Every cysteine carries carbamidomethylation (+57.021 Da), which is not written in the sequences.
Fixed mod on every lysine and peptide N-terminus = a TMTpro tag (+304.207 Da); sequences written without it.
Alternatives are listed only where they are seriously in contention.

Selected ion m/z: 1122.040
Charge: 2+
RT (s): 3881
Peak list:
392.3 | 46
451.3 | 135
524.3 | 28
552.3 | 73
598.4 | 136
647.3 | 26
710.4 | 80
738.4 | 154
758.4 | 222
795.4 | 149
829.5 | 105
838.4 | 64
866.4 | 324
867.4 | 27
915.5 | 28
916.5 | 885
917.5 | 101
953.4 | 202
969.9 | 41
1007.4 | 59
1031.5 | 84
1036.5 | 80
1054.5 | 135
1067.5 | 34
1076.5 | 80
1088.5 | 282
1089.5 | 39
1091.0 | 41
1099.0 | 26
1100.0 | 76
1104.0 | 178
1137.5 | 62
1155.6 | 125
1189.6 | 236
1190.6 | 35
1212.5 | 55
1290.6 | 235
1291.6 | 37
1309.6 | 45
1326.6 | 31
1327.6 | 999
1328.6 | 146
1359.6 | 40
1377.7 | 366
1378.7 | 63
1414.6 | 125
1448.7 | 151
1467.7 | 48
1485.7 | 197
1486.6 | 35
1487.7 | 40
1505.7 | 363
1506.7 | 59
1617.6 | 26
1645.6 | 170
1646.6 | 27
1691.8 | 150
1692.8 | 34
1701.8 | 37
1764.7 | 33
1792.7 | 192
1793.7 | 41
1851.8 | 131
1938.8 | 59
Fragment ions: b(1) 392.3, y(1) 451.3, a(2) 524.3, b(2) 552.3, y(2) 598.4, a(3) 710.4, b(3) 738.4, y(3) 758.4, b(4) 795.4, y(4) 829.5, a(5) 838.4, b(5) 866.4, b(5) M+1 867.4, y(5) 916.5, y(5) M+1 917.5, b(6) 953.4, y(6) 1031.5, b(7)-H2O 1036.5, b(7) 1054.5, y(7) 1088.5, y(7) M+1 1089.5, b(8)-H2O 1137.5, b(8) 1155.6, y(8) 1189.6, y(8) M+1 1190.6, b(9) 1212.5, y(9) 1290.6, y(9) M+1 1291.6, b(10)-H2O 1309.6, b(10) 1327.6, b(10) M+1 1328.6, y(10)-H2O 1359.6, y(10) 1377.7, y(10) M+1 1378.7, b(11) 1414.6, y(11) 1448.7, b(12)-H2O 1467.7, b(12) 1485.7, b(12) M+1 1486.6, y(12)-H2O 1487.7, y(12) 1505.7, y(12) M+1 1506.7, a(13) 1617.6, b(13) 1645.6, b(13) M+1 1646.6, y(13) 1691.8, y(13) M+1 1692.8, a(14) 1764.7, b(14) 1792.7, b(14) M+1 1793.7, y(14) 1851.8
Sequence: SCWGASTTGDSACFK, 99%
Modified residues: only the fixed ones
Elemental formula: C83[13C]14H149N21[15N]4O31S2
Calculated monoisotopic mass: 2242.0644 Da
Cleavages seen: 14 of 14
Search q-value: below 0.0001
Order not shown by the fragments: none

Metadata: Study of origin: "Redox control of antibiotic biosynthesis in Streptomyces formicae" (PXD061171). Organism of origin: Streptomyces formicae. Sample conditions: material: whole-cell biomass; medium: SFM agar; time: 5 days growth. Proteolysis: trypsin. Peptides were fragmented with CID and the spectra were recorded on Orbitrap Eclipse. MS2 resolution: low (0.5 m/z tolerance).